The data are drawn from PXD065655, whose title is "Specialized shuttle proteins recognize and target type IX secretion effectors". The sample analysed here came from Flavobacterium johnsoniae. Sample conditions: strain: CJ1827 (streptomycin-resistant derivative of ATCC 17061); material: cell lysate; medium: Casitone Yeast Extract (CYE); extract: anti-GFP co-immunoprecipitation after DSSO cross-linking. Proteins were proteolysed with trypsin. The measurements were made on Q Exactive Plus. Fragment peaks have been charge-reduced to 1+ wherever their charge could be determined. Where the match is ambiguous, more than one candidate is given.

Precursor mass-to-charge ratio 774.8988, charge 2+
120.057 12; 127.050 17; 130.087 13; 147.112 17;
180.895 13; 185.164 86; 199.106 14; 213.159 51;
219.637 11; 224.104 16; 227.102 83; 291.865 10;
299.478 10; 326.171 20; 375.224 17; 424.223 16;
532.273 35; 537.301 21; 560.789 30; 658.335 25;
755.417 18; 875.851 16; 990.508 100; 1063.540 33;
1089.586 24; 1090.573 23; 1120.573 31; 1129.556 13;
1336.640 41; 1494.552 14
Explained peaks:
y(1)	147.112
y(3)	424.223
y(4)	537.301
y(9)	1063.540
y(9)²⁺	532.273
y(10)	1120.573
y(10)²⁺	560.789
y(12)	1336.640
b(2)	213.159
y(1)-NH3	130.087
a(2)	185.164
int PE-CO	199.106
int PE	227.102
Putative IDs:
  IVSEGPENSVLNYK: fairly confident
PTMs: none | Precursor error: -0.1 ppm | Matched intensity: 57% | Bonds covered: 6 of 13 | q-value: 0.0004 | Protein match: DUF4861 domain-containing protein (SAMN05444388_11299, A0A1M5TZ31)